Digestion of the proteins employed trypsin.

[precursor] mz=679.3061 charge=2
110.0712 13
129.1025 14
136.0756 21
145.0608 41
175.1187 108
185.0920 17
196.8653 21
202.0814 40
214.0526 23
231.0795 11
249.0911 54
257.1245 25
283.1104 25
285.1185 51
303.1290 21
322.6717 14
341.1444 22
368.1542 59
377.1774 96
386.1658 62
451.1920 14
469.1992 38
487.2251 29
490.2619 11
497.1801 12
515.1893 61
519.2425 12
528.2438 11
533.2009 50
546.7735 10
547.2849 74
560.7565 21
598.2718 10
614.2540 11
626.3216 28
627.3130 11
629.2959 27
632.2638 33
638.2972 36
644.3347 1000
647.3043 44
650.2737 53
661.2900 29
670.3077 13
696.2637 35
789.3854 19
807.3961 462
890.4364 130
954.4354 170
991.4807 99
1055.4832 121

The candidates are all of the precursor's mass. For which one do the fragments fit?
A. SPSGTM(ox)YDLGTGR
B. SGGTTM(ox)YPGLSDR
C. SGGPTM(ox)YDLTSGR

Option B: SGGTTM(ox)YPGLSDR.

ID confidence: near certain
Peak identities: 136.0756 [immonium Y]; 145.0608 [b2]; 175.1187 [y1]; 202.0814 [b3]; 231.0795 [int TM(ox)-H2O]; 249.0911 [int TM(ox)]; 285.1185 [b4-H2O]; 303.1290 [b4]; 322.6717 [y6++]; 377.1774 [y3]; 386.1658 [b5-H2O]; 490.2619 [y4]; 519.2425 [y9-H2O++]; 528.2438 [y9++]; 533.2009 [b6-H2O]; 547.2849 [y5]; 598.2718 [y11-H2O++]; 626.3216 [y6-H2O]; 627.3130 [y6-NH3]; 644.3347 [y6]; 647.3043 [prec-CH4SO++]; 650.2737 [b7-CH4SO]; 696.2637 [b7-H2O]; 789.3854 [y7-H2O]; 807.3961 [y7]; 890.4364 [y8-CH4SO]; 954.4354 [y8]; 991.4807 [y9-CH4SO]; 1055.4832 [y9]